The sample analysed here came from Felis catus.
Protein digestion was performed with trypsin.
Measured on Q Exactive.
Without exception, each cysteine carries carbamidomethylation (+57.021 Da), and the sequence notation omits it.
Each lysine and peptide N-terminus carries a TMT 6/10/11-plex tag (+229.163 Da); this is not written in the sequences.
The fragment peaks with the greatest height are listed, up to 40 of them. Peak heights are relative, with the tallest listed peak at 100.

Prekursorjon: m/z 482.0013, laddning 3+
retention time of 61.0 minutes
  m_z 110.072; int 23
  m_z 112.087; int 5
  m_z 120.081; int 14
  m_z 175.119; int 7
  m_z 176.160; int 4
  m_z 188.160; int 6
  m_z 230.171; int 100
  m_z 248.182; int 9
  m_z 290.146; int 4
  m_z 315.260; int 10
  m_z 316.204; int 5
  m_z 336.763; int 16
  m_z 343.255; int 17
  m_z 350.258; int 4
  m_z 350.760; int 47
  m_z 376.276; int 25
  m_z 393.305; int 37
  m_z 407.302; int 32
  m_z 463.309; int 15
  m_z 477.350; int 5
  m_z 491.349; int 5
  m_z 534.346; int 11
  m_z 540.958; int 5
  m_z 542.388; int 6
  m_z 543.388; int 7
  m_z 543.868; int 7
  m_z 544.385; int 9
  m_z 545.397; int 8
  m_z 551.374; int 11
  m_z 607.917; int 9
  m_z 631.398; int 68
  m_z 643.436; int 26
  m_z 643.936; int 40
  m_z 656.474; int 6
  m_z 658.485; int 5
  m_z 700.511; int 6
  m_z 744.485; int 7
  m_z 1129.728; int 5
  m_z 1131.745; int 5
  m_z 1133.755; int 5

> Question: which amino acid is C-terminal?
Lysine [K].

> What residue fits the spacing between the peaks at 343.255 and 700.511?
A gap of 357.256 fits lysine (K) with a TMT 6/10/11-plex tag, residue mass 357.258.

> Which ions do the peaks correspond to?
| m/z | ion |
|---|---|
| 376.276 | y1 +K |
| 463.309 | y2 +S |
| 534.346 | y3 +A |
| 631.398 | y4 +P |
| 316.204 | y4^2 |
| 744.485 | y5 +I |
| 551.374 | y6^2 +K |
| 343.255 | b1 +I |
| 700.511 | b2 +K |
| 350.760 | b2^2 |
| 407.302 | b3^2 +I |
| 491.349 | b5^2 +PA |
| 315.260 | a1 |
| 230.171 | tag ion |

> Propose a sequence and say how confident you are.
IKIPASK (confidence 99%)

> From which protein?
Complement C3 (C3, Q2UVX4, Bos taurus), residues 88 to 94; the same sequence is also encoded elsewhere (other genes: 2).

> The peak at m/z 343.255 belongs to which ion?
m/z: 343.255 | Ion: b1 | Description: the first residue (I), charge 1+

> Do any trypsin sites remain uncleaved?
missed=1; after K2.

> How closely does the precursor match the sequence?
m/z calculated: 482.0004. Resulting error: +1.9 ppm.